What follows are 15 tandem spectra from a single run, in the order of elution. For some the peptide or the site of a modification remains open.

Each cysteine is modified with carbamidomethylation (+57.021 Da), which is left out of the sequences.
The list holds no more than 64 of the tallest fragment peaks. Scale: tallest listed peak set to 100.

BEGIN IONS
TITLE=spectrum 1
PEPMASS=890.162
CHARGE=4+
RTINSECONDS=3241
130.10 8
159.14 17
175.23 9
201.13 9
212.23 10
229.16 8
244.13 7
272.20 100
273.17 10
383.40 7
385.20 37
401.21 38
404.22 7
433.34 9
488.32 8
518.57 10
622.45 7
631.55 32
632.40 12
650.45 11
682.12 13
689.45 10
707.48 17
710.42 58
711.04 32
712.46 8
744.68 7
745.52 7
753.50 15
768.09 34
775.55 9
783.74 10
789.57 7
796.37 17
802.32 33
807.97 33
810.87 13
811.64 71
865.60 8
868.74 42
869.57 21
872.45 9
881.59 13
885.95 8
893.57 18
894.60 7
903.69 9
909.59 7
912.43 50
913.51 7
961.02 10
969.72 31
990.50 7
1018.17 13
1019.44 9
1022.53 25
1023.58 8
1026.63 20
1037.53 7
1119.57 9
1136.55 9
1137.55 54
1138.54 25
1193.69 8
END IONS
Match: EVRPPAGWEDPNGTNNSDSN(deam)GTPQAPRPVDEPR
Posterior probability: 0.95
Peak annotations: 159.14 = imm(W), 175.23 = y1, 201.13 = a2 or y3^2, 229.16 = b2, 272.20 = y2, 385.20 = b3, 401.21 = y3, 631.55 = y11^2, 650.45 = b6, 682.12 = y12^2, 689.45 = b7-H2O, 707.48 = b7, 710.42 = y13^2, 712.46 = y6, 768.09 = y14^2, 775.55 = y22^3, 807.97 = y23^3, 810.87 = b15^2, 811.64 = y15^2, 868.74 = y16^2, 885.95 = precursor-H2O^4, 893.57 = b8, 894.60 = b8 13C, 912.43 = y17^2, 969.72 = y18^2, 1022.53 = b9, 1023.58 = b9 13C, 1026.63 = y19^2, 1119.57 = b10-H2O, 1137.55 = b10, 1138.54 = b10 13C

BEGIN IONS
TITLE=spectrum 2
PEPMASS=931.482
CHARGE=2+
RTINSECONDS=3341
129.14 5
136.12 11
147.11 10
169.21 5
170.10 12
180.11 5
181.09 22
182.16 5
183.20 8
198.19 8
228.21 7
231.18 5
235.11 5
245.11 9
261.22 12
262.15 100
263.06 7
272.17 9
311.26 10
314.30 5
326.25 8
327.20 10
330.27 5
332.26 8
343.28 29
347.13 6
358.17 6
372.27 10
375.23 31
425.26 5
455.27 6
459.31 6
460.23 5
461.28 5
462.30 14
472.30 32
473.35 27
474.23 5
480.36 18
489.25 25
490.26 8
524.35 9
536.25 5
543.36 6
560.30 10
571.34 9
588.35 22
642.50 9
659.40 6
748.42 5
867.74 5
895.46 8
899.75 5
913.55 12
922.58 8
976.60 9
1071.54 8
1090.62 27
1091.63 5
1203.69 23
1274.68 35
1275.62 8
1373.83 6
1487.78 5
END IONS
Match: NM(ox)INVALNNGTLQ(-nh3)HPVK
Posterior probability: 0.45
Other candidates: NM(ox)INVALNN(-nh3)GTLQHPVK, probability 0.15; NM(ox)INVALN(-nh3)NGTLQHPVK, probability 0.10
The peaks do not settle the modification site.
Peak annotations for the leading candidate: 129.14 = y1-H2O, 147.11 = y1, 228.21 = y2-H2O, 245.11 = b2-NH3, 262.15 = b2, 326.25 = y3-NH3, 343.28 = y3, 347.13 = a3, 358.17 = b3-NH3, 375.23 = b3, 462.30 = y4-H2O, 472.30 = b4-NH3, 480.36 = y4, 489.25 = b4, 490.26 = b4 13C, 560.30 = a5, 571.34 = b5-NH3, 588.35 = b5, 659.40 = b6, 922.58 = precursor-H2O^2, 976.60 = y9, 1090.62 = y10, 1091.63 = y10 13C, 1203.69 = y11, 1274.68 = y12, 1275.62 = y12 13C, 1373.83 = y13, 1487.78 = y14

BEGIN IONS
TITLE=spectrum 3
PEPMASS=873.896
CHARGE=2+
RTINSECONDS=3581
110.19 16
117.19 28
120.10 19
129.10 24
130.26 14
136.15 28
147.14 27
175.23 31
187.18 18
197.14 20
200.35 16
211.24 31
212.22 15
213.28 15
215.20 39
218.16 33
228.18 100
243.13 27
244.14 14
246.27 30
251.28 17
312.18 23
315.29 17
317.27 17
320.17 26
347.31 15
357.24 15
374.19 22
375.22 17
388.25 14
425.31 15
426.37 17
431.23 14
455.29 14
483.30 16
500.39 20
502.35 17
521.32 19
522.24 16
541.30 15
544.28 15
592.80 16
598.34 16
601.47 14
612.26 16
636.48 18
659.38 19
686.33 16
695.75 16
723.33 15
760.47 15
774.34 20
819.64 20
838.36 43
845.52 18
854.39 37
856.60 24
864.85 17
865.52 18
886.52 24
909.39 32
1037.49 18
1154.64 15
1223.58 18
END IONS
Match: VQFGDYQAN(deam)GM(ox)MAVAK
Posterior probability: 0.55
Other candidates: VQFGDYQAN(deam)GMM(ox)AVAK, probability 0.45
The peaks do not settle the modification site.
Peak annotations for the leading candidate: 120.10 = imm(F), 129.10 = y1-H2O, 136.15 = imm(Y), 147.14 = y1, 211.24 = b2-NH3, 218.16 = y2, 228.18 = b2, 317.27 = y3, 357.24 = b3-H2O, 375.22 = b3, 388.25 = y4, 455.29 = y9^2, 723.33 = y7, 760.47 = y14^2, 838.36 = y8 or b7, 864.85 = precursor-H2O^2, 909.39 = y9, 1037.49 = y10

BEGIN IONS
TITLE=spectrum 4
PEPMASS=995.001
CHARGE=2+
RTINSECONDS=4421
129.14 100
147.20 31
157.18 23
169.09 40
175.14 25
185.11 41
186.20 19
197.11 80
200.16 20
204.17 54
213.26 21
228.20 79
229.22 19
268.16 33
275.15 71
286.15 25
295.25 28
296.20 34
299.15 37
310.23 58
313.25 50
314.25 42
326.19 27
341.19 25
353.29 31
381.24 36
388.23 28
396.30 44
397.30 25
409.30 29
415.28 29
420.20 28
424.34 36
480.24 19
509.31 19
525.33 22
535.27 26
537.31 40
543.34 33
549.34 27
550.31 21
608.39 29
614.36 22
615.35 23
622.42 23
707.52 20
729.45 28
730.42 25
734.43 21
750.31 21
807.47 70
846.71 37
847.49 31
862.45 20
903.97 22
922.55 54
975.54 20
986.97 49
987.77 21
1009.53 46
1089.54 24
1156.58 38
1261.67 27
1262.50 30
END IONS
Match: KALTEAN(deam)GDIELAIENMR
Posterior probability: 0.80
Other candidates: KALTEANGDIELAIEN(deam)MR, probability 0.05
The peaks do not settle the modification site.
Peak annotations for the leading candidate: 157.18 = y1-H2O, 175.14 = y1, 200.16 = b2, 295.25 = b3-H2O, 296.20 = b3-NH3, 313.25 = b3, 396.30 = b4-H2O, 420.20 = y3, 525.33 = b5-H2O, 543.34 = b5, 549.34 = y4, 614.36 = b6, 729.45 = b7, 846.71 = y7, 975.54 = y8

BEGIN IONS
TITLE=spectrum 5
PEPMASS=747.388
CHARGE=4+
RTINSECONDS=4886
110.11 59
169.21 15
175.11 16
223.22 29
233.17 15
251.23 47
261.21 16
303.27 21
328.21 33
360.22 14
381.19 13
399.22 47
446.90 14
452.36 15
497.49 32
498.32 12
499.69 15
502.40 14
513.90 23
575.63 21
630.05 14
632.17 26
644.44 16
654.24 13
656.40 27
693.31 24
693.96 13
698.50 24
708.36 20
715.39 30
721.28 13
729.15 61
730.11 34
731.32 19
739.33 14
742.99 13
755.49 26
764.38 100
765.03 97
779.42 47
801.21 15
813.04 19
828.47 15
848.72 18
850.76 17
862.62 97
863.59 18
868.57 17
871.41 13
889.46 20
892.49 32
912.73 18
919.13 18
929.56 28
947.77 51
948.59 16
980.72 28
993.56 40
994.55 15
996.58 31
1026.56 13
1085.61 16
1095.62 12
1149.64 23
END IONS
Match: HLEFFNTHPYVAAPVLGVTLAM(ox)EEKR isolated at M+1
Posterior probability: 0.99
Peak annotations: 110.11 = imm(H), 175.11 = y1, 223.22 = a2, 233.17 = b2-H2O, 251.23 = b2, 303.27 = y2, 446.90 = y7^2, 497.49 = y8^2, 513.90 = b8^2, 575.63 = b15^3 or y10^2, 632.17 = y11^2 or b17^3, 654.24 = y18^3, 656.40 = b5-H2O, 708.36 = y5, 729.15 = b12^2, 742.99 = precursor-H2O^4, 755.49 = b13-H2O^2, 764.38 = b13^2, 779.42 = y6, 801.21 = y15^2, 813.04 = b14^2, 850.76 = y16^2, 862.62 = b15^2, 871.41 = b7-H2O, 889.46 = b7, 892.49 = y7, 912.73 = y24^3, 919.13 = b16^2, 947.77 = b17^2, 980.72 = y18^2, 993.56 = y8, 994.55 = y8 13C, 1026.56 = b8, 1149.64 = y10

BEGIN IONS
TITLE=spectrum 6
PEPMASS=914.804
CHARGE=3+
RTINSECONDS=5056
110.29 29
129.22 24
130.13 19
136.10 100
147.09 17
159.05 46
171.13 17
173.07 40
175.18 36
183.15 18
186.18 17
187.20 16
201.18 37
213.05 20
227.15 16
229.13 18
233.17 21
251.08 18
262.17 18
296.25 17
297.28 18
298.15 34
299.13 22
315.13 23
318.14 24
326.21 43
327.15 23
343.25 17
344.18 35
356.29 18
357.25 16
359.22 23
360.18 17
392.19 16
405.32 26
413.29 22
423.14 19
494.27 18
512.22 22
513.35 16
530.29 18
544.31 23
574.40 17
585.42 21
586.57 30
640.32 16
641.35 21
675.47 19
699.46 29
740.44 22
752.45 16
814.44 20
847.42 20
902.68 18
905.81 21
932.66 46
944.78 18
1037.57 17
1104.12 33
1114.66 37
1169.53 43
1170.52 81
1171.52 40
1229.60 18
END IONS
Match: ATYSINNDGITLHLN(deam)GKDDLGLIQR
Posterior probability: 0.90
Peak annotations: 136.10 = imm(Y), 173.07 = b2, 175.18 = y1, 318.14 = b3-H2O, 423.14 = b4, 494.27 = y13^3, 586.57 = y5, 699.46 = y6, 740.44 = y13^2, 814.44 = y7, 847.42 = y15^2, 932.66 = y17^2, 1104.12 = y20^2, 1114.66 = y10, 1229.60 = y11

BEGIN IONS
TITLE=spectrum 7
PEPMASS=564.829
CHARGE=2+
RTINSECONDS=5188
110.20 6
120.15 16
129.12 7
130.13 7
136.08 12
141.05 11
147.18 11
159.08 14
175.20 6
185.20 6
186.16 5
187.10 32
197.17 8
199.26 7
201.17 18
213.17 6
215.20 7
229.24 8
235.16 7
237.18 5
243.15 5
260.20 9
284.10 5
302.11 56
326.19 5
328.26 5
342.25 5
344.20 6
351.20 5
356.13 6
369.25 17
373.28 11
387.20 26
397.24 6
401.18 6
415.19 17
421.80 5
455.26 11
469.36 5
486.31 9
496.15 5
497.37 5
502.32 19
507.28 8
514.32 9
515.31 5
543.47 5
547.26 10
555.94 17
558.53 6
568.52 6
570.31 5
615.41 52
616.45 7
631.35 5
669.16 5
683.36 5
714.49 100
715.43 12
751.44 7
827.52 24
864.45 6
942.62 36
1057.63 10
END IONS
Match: AN(deam)DIVIELLK
Posterior probability: 0.99
Peak annotations: 129.12 = y1-H2O, 147.18 = y1, 159.08 = a2, 187.10 = b2, 243.15 = y2-NH3, 260.20 = y2, 284.10 = b3-H2O, 302.11 = b3, 373.28 = y3, 387.20 = a4, 397.24 = b4-H2O, 415.19 = b4, 486.31 = a5, 496.15 = b5-H2O, 497.37 = b5-NH3, 502.32 = y4, 514.32 = b5, 555.94 = precursor-H2O^2, 615.41 = y5, 616.45 = y5 13C, 714.49 = y6, 715.43 = y6 13C, 827.52 = y7, 942.62 = y8, 1057.63 = y9

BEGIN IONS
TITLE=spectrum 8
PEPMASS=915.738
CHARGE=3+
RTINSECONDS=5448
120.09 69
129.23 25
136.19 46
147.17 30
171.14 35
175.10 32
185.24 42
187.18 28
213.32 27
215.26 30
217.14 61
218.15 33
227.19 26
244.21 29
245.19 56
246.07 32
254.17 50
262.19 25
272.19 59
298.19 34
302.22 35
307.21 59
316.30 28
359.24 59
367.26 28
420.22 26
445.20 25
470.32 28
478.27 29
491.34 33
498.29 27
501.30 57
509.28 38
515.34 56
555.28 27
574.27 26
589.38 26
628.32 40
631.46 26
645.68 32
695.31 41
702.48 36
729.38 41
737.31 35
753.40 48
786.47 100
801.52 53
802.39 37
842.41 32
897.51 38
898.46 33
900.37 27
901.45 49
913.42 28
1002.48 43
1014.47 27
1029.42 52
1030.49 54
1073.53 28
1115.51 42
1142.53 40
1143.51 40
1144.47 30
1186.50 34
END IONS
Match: YICHYYEIPFGGFGNGDFDALCK isolated at M+2
Posterior probability: 0.90
Peak annotations: 120.09 = imm(F), 129.23 = y1-H2O, 136.19 = imm(Y), 147.17 = y1, 307.21 = y2, 420.22 = y3, 491.34 = y4, 515.34 = b7^2, 574.27 = b4, 589.38 = y5-NH3, 737.31 = b5, 753.40 = y6, 801.52 = y15^2, 900.37 = b6, 913.42 = y17-H2O^2, 1029.42 = b7, 1142.53 = b8

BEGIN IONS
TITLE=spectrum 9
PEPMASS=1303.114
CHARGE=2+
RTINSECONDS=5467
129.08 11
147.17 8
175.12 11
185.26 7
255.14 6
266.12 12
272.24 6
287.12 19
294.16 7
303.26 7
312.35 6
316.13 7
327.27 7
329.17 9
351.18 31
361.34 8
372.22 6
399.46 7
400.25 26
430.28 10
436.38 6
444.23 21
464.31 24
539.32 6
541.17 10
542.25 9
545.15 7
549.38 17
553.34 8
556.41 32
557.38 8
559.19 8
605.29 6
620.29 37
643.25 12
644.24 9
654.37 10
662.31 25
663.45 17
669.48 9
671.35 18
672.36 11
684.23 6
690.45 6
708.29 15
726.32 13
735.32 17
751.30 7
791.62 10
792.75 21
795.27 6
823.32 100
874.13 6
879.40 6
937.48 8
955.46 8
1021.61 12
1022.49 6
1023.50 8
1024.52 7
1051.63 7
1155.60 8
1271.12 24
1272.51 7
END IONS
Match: DRGDTYN(deam)GQFFTSGPLIDGVLGM(ox)K
Posterior probability: 0.98
Peak annotations: 129.08 = y1-H2O, 147.17 = y1, 255.14 = b2-NH3, 272.24 = b2, 294.16 = y2, 329.17 = b3, 351.18 = y3, 444.23 = b4, 464.31 = y4, 545.15 = b5, 620.29 = y6, 708.29 = b6, 735.32 = y7, 795.27 = a7, 823.32 = b7, 879.40 = b16^2, 1155.60 = b10

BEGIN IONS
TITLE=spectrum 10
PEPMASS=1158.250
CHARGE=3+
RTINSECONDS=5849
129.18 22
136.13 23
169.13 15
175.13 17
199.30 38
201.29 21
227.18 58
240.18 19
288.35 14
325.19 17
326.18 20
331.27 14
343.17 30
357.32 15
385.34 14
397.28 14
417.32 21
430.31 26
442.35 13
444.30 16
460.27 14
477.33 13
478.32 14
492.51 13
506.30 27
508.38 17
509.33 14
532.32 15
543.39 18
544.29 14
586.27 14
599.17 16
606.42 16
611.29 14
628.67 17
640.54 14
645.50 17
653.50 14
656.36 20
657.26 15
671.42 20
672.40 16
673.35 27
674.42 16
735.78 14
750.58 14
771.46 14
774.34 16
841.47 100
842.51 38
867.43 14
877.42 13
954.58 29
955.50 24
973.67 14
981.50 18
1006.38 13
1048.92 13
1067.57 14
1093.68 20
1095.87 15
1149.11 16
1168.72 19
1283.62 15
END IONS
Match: ILVCGLNPHAGEGGHM(ox)GTEEIDTIIPVLDELR isolated at M+1
Posterior probability: 0.95
Peak annotations: 175.13 = y1, 199.30 = a2, 227.18 = b2, 288.35 = y2, 326.18 = b3, 417.32 = y3, 532.32 = y4, 543.39 = b5, 645.50 = y5, 656.36 = b6, 841.47 = y7, 842.51 = y7 13C, 867.43 = b8, 954.58 = y8, 1067.57 = y9, 1168.72 = y10, 1283.62 = y11

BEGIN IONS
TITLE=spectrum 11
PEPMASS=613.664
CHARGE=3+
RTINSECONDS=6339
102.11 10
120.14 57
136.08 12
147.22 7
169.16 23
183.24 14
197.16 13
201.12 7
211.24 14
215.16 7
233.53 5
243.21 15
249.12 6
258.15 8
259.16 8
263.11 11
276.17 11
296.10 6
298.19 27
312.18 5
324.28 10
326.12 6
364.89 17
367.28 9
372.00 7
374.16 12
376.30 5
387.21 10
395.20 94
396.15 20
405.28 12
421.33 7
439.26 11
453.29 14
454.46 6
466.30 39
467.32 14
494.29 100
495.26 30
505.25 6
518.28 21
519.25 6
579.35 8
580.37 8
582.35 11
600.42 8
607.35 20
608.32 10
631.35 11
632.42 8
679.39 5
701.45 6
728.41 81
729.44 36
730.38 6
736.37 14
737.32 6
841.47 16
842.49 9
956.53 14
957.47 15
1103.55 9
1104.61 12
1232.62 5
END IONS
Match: (+26)-VGDPVIEFDLPLLEEK
Posterior probability: 0.90
Peak annotations: 120.14 = imm(F), 147.22 = y1, 183.24 = b2, 258.15 = y2-H2O, 276.17 = y2, 298.19 = b3, 364.89 = y6^2, 387.21 = y3-H2O, 395.20 = b4, 396.15 = b4 13C, 405.28 = y3, 421.33 = y7^2, 466.30 = a5, 494.29 = b5, 495.26 = b5 13C, 518.28 = y4, 519.25 = y4 13C, 579.35 = a6, 607.35 = b6, 608.32 = b6 13C, 631.35 = y5, 728.41 = y6, 729.44 = y6 13C, 736.37 = b7, 737.32 = b7 13C, 841.47 = y7, 842.49 = y7 13C, 956.53 = y8, 1103.55 = y9, 1232.62 = y10

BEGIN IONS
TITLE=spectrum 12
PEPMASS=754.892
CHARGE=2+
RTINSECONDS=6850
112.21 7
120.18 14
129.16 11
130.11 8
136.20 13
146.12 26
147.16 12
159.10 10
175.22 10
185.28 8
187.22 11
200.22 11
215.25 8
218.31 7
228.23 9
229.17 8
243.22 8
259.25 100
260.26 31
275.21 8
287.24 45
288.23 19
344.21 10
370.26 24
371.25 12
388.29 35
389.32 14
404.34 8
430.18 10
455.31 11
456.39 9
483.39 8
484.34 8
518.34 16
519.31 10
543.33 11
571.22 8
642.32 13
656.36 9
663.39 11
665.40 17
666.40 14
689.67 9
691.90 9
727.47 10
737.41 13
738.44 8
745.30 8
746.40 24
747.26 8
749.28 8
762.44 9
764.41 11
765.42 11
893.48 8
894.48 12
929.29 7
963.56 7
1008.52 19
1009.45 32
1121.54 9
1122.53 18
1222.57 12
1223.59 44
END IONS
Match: (+26)-LFTIDEVFGGWAK
Posterior probability: 0.80
Peak annotations: 112.21 = a1, 120.18 = imm(F), 129.16 = y1-H2O, 147.16 = y1, 159.10 = imm(W), 200.22 = y2-H2O, 218.31 = y2, 259.25 = a2, 287.24 = b2, 370.26 = b3-H2O, 388.29 = b3, 404.34 = y3, 483.39 = b4-H2O, 518.34 = y5, 665.40 = y6, 727.47 = b6-H2O, 764.41 = y7, 893.48 = y8, 963.56 = a8, 1008.52 = y9, 1121.54 = y10, 1222.57 = y11

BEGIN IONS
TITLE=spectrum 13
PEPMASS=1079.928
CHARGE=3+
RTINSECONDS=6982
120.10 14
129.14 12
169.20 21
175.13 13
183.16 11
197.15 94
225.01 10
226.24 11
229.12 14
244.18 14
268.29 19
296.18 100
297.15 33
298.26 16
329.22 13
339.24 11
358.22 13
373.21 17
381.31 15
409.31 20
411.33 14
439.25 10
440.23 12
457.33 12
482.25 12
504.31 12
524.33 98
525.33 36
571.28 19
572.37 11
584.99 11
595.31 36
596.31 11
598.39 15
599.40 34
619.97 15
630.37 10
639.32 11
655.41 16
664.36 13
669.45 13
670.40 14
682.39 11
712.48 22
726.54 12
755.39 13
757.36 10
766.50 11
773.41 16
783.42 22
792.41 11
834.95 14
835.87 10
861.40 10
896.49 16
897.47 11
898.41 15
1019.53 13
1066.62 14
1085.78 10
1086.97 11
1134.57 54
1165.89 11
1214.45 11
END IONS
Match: (+26)-LGVLDASECPPTFGVPHGLVVGLIAGGPGALLK
Posterior probability: 0.90
Peak annotations: 120.10 = imm(F), 169.20 = a2, 197.15 = b2, 268.29 = a3, 296.18 = b3, 373.21 = y3, 381.31 = a4, 409.31 = b4, 524.33 = b5, 525.33 = b5 13C, 595.31 = b6, 596.31 = b6 13C, 598.39 = y6, 655.41 = y7, 664.36 = b7-H2O, 682.39 = b7, 712.48 = y8, 783.42 = y9, 834.95 = y18^2, 896.49 = y10, 897.47 = y10 13C, 1066.62 = y12, 1085.78 = y23^2, 1134.57 = y24^2, 1214.45 = y25^2

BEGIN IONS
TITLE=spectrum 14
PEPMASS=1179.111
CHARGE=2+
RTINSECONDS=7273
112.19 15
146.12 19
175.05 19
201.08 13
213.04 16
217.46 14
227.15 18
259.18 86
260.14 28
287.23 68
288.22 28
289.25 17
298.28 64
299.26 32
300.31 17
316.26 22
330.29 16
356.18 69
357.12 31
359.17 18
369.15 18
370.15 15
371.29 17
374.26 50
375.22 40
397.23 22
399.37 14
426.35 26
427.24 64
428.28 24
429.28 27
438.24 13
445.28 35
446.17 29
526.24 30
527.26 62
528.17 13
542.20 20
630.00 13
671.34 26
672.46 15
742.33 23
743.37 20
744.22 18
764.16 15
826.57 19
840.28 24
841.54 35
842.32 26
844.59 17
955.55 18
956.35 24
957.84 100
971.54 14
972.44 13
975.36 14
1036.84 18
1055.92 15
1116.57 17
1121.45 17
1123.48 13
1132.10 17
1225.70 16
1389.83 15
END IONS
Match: (+26)-FLSAPEAVEYGLVDSILTHRN
Posterior probability: 0.90
Peak annotations: 146.12 = a1, 259.18 = a2, 287.23 = b2, 356.18 = b3-H2O, 374.26 = b3, 426.35 = y3, 427.24 = b4-H2O, 428.28 = b4-H2O 13C, 445.28 = b4, 527.26 = y4, 528.17 = y4 13C, 542.20 = b5, 671.34 = b6, 672.46 = b6 13C, 742.33 = b7, 841.54 = b8, 955.55 = y8

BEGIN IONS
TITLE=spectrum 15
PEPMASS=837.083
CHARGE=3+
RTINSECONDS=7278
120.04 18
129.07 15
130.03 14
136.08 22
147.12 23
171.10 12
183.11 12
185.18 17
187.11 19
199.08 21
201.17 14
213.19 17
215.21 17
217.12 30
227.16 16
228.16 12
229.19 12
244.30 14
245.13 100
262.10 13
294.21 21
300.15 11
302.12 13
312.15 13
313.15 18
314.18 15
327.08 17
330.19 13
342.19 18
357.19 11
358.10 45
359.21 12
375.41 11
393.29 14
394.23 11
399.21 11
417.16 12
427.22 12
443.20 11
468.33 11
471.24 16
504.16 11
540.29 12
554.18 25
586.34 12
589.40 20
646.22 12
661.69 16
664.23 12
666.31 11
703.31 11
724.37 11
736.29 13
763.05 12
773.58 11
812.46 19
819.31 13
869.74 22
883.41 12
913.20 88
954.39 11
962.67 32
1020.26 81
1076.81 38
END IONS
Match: N(deam)ELLDVSDVSDTINSIREDVFK
Posterior probability: 0.90
Peak annotations: 120.04 = imm(F), 129.07 = y1-H2O, 147.12 = y1, 217.12 = a2, 245.13 = b2, 294.21 = y2, 330.19 = a3, 358.10 = b3, 359.21 = b3 13C, 393.29 = y3, 471.24 = b4, 586.34 = b5, 661.69 = y11^2, 869.74 = y15^2, 913.20 = y16^2, 962.67 = y17^2, 1020.26 = y18^2, 1076.81 = y19^2

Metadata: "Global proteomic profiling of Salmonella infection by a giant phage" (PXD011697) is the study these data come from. The sample under study is from Salmonella phage SPN3US. Recorded for this sample: material: cells; medium: M9CA medium with glucose. Digestion of the proteins employed trypsin. Acquired on Orbitrap Fusion Lumos. Fragments were measured at unit resolution, so match them within 0.5 m/z.